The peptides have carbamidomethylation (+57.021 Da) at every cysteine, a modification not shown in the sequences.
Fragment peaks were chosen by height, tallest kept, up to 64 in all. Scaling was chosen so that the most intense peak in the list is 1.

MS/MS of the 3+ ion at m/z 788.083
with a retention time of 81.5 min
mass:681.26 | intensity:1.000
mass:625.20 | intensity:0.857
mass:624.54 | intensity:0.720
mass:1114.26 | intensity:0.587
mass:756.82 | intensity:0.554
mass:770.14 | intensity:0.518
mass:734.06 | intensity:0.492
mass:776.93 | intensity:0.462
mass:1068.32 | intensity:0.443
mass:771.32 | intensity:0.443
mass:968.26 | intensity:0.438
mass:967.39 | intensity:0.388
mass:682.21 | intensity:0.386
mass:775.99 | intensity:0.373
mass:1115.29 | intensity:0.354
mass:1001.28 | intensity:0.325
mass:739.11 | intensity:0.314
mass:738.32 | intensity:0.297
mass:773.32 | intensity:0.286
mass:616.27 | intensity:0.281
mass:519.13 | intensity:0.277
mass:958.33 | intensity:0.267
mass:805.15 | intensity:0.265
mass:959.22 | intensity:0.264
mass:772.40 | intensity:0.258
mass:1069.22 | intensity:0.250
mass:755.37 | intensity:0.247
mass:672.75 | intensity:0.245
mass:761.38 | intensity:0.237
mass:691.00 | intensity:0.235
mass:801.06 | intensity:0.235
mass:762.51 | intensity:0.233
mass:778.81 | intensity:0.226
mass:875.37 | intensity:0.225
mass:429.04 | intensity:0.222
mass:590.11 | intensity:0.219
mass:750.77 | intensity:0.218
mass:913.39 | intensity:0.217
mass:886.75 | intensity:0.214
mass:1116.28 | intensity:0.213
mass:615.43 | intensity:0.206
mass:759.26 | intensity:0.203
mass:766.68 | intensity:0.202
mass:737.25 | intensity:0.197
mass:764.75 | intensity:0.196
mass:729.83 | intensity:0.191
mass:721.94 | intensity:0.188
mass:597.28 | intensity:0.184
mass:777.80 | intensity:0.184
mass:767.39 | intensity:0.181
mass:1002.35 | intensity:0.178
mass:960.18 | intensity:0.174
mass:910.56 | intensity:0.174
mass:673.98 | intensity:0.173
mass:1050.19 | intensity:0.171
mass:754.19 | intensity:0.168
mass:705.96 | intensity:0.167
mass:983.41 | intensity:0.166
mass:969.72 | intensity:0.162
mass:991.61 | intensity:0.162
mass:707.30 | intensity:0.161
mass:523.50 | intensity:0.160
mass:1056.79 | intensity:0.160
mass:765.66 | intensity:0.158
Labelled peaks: nothing assigned
Candidate peptides: no peptide assigned
Neutral mass: 2361.227 Da

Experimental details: The digest was prepared with trypsin. The experiment used CID for fragmentation. Fragment masses are of low resolution, good to about 0.5 m/z.